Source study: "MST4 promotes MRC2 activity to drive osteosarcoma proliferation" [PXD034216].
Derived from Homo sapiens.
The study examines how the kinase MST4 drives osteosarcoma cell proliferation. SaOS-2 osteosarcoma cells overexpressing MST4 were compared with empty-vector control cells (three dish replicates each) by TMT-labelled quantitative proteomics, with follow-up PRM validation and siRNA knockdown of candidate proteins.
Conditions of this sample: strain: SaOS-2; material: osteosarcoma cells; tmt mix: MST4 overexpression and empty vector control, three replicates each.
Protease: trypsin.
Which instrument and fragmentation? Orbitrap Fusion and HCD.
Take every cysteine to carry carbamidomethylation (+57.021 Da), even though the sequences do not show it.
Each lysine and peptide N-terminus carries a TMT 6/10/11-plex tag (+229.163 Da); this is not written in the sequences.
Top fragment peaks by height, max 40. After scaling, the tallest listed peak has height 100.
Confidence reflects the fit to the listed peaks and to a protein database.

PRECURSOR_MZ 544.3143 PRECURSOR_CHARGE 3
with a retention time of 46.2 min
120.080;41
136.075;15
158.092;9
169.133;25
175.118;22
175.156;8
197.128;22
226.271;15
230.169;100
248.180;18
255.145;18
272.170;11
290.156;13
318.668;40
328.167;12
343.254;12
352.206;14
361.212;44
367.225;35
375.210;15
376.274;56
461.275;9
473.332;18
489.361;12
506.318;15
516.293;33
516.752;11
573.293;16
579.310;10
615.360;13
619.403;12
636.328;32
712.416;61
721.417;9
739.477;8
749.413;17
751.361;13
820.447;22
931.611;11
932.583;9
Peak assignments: 175.118 (y(1)) | 272.170 (y(2)) | 516.293 (y(4)) | 615.360 (y(5)) | 712.416 (y(6)) | 367.225 (b(1)) | 579.310 (b(3)) | 290.156 (b(3)++) | 636.328 (b(4)) | 318.668 (b(4)++) | 749.413 (b(5)) | 375.210 (b(5)++) | 820.447 (b(6)) | 158.092 (y(1)-NH3) | 255.145 (y(2)-NH3) | 721.417 (a(5)) | 328.167 (internal PVM) | 230.169 (tag ion)
Possible sequences:
#1 HPDGIAVPVMLPR: 0.99
Modified residues: only the fixed ones
Elemental formula: C71[13C]4H124N19[15N]O18S
Explained intensity: 54%
Bonds covered: 10 of 12
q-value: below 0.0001
Source protein: tRNA (carboxymethyluridine(34)-5-O)-methyltransferase ALKBH8 (ALKBH8, Q96BT7)
Location: 264-276
Stretches of unproven order: P2-D3, M10-L11